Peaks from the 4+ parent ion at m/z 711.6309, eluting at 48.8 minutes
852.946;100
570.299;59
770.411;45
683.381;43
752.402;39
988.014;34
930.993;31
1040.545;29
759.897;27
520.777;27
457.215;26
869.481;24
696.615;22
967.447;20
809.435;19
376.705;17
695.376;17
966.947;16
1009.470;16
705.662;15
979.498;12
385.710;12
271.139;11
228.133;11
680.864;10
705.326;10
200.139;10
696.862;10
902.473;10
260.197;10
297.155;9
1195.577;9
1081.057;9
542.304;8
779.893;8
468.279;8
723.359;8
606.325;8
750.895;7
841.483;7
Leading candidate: RGDQLLSVNGVSVEGEHHEKAVELLK (90%)
PTMs: none; Calculated monoisotopic mass: 2842.4937 Da; Mass error: +0.3 ppm; Share of listed intensity explained: 78%; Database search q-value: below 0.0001; Observed mass: 2842.494 Da
Labelled peaks:
852.946;100 (y15++)
570.299;59 (b5)
770.411;45 (b7)
683.381;43 (b6)
752.402;39 (b7-H2O)
988.014;34 (y18++)
930.993;31 (y17++)
1040.545;29 (b10)
759.897;27 (y13++)
520.777;27 (b10++)
457.215;26 (b4)
869.481;24 (b8)
696.615;22 (?)
967.447;20 (?)
809.435;19 (y14++)
376.705;17 (b7-H2O++)
695.376;17 (y12++)
966.947;16 (?)
1009.470;16 (?)
705.662;15 (?)
979.498;12 (y18-NH3++)
385.710;12 (b7++)
271.139;11 (internal-VNG)
228.133;11 (?)
680.864;10 (?)
705.326;10 (?)
200.139;10 (internal-KA)
696.862;10 (?)
902.473;10 (y16++)
260.197;10 (y2)
297.155;9 (?)
1195.577;9 (?)
1081.057;9 (y20++)
542.304;8 (a5)
779.893;8 (?)
468.279;8 (?)
723.359;8 (?)
606.325;8 (?)
750.895;7 (y13-H2O++)
841.483;7 (a8)

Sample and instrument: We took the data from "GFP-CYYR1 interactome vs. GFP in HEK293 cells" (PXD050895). This one is from Homo sapiens. The proteins had been digested by trypsin. Data were collected with HCD fragmentation on Q Exactive HF-X.